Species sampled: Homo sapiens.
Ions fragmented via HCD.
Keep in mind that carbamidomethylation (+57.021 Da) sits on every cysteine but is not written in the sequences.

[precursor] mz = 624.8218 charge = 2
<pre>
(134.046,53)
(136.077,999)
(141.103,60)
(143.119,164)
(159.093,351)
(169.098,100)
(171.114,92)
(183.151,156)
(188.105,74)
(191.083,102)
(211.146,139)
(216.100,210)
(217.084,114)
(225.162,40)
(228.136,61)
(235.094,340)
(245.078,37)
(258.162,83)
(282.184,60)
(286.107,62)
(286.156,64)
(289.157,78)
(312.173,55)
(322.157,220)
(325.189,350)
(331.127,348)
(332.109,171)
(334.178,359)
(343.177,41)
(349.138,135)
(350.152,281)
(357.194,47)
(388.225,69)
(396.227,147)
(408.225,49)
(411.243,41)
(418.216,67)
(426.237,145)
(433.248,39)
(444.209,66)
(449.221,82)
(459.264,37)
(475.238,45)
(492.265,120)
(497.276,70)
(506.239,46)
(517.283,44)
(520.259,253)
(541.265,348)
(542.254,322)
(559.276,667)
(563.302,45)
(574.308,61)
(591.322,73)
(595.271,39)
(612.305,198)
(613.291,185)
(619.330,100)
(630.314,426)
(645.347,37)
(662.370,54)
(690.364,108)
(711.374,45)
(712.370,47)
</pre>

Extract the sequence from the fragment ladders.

Precursor neutral mass is 1247.629 Da (m/z 624.8218, charge state 2+).

For the y series, read from the C-terminus and start from water plus a proton (19.018):
y1 134.046: +115.028 = D
y2 235.094: +101.048 = T
y3 349.138: +114.044 = N
y5 559.276: +210.138 = a gap consistent with L/I + P
y6 630.314: +71.038 = A
End of the y ladder to MH+: 618.32 = an unassigned stretch

From a start of one proton (1.007), the b ions read from the N-terminal end:
b2 171.114: +170.107 = a gap consistent with A + V, or G + L/I
b3 334.178: +163.064 = Y
b4 520.259: +186.081 = W
b5 619.330: +99.071 = V
b6 690.364: +71.034 = A

Together the steps give {170.107}YWVA{210.138}NTD, with each open stretch written as its mass.

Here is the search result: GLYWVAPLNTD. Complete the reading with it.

Gap 170.107 -> GL (170.106)
Gap 210.138 -> PL (210.137)
The peptide's calculated mass is 1247.619 Da.

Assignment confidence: almost certain, 99%
Peak identities: {"y1": 134.046, "y2": 235.094, "y3": 349.138, "y5": 559.276, "y6": 630.314, "b2": 171.114, "b3": 334.178, "b4": 520.259, "b5": 619.330, "b6": 690.364, "y2-H2O": 217.084, "y3-H2O": 331.127, "y3-NH3": 332.109, "y4-H2O": 444.209, "y5-H2O": 541.265, "y5-NH3": 542.254, "y6-H2O": 612.305, "y6-NH3": 613.291, "y7-H2O": 711.374, "a2": 143.119, "a4": 492.265, "a6": 662.370, "int AP-CO": 141.103, "int AP": 169.098, "int PL-CO": 183.151, "int NT-CO": 188.105, "int PL": 211.146, "int NT": 216.100, "int LN": 228.136, "int WV-CO": 258.162, "int APL": 282.184, "int WV": 286.156, "int YW-CO": 322.157, "int PLN": 325.189, "int YW": 350.152, "int WVA": 357.194, "int APLN": 396.227, "int PLNT": 426.237, "int YWV": 449.221, "imm(Y)": 136.077, "imm(W)": 159.093}